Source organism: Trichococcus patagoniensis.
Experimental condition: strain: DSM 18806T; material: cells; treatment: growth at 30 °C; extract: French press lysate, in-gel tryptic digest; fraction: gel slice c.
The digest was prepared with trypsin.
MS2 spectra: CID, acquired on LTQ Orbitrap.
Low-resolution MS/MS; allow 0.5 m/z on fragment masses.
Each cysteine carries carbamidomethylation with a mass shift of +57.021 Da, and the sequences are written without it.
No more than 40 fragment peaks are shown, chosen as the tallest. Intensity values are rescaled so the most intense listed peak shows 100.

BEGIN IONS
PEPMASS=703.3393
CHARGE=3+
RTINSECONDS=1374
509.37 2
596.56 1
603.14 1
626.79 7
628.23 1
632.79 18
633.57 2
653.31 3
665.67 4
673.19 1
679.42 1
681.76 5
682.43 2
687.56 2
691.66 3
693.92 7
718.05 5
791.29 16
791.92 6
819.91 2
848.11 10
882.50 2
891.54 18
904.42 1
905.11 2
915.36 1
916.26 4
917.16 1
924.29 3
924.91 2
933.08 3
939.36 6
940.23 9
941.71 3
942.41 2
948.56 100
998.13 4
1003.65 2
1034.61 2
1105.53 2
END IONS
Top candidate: LVNSLM[Oxidation]ENGYIDRNPDNK
Confidence: 0.99
Runners-up: -
PTMs: oxidation on M6; Theoretical neutral mass: 2107.0004 Da; Cleavages seen: 7 of 17; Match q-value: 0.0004; Protein's organism: Trichococcus patagoniensis; Precursor neutral mass: 2106.996 Da
Fragment annotation:
632.79	y16+++
653.31	y11++
718.05	y12++
791.29	y13++
848.11	y14++
891.54	y15++
940.23	y16-NH3++
948.56	y16++
998.13	y17++